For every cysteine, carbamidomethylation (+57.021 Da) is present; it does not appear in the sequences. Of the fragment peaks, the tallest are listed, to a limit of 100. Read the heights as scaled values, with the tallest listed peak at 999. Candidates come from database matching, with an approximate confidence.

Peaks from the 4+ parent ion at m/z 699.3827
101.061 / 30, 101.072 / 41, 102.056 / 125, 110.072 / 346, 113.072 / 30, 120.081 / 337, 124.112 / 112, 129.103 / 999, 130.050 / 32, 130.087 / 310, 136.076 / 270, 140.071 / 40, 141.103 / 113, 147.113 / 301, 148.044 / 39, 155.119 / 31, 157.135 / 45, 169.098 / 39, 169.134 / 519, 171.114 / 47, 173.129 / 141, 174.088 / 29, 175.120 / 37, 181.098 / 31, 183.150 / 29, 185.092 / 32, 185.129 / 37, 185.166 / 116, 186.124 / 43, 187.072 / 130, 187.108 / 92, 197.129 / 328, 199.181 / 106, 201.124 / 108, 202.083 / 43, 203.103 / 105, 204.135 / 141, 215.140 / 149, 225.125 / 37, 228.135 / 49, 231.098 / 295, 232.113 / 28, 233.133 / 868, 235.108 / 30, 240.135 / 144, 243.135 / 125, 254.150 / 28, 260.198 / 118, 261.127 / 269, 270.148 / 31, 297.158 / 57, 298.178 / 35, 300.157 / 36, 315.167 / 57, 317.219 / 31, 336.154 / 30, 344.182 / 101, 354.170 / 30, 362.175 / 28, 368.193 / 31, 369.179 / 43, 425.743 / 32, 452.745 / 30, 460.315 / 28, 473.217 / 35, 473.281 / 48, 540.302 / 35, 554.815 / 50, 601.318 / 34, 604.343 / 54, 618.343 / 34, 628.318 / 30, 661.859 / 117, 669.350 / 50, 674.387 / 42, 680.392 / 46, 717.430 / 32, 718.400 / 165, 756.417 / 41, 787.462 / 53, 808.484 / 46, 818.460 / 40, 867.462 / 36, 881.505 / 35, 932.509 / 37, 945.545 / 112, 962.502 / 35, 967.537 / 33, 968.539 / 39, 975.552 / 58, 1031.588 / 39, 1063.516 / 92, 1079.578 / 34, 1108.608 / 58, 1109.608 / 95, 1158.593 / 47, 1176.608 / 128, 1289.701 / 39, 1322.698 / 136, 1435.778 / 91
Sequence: M(ox)LTELEKALNSIIDVYHKYSLIKG
Confidence: firm
PTMs: oxidation on M1
Molecular formula: C127H208N30O38S
Backbone bonds with an ion: 14 of 23
Protein's organism: Homo sapiens
Observed mass: 2793.502 Da
Labelled peaks:
* 204.135 = y2
* 317.219 = y3
* 680.392 = y6
* 808.484 = y7
* 945.545 = y8
* 473.281 = y8²⁺
* 1108.608 = y9
* 554.815 = y9²⁺
* 604.343 = y10²⁺
* 1322.698 = y11
* 661.859 = y11²⁺
* 1435.778 = y12
* 718.400 = y12²⁺
* 818.460 = y14²⁺
* 967.537 = y17²⁺
* 1031.588 = y18²⁺
* 261.127 = b2
* 362.175 = b3
* 186.124 = y2-H2O
* 187.108 = y2-NH3
* 197.129 = b2-CH4SO
* 298.178 = b3-CH4SO
* 540.302 = b5-CH4SO
* 233.133 = a2
* 297.158 = int. LNS-H2O
* 315.167 = int. LNS
* 344.182 = int. LTE
* 102.056 = immonium E
* 110.072 = immonium H
* 136.076 = immonium Y

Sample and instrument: Species of origin: Homo sapiens. Sample conditions: material: peripheral blood mononuclear cells; treatment: inflammatory stimulation; extract: cytoplasmic protein fraction; method: Q Exactive, shotgun LC-MS/MS. Dissociation method: HCD.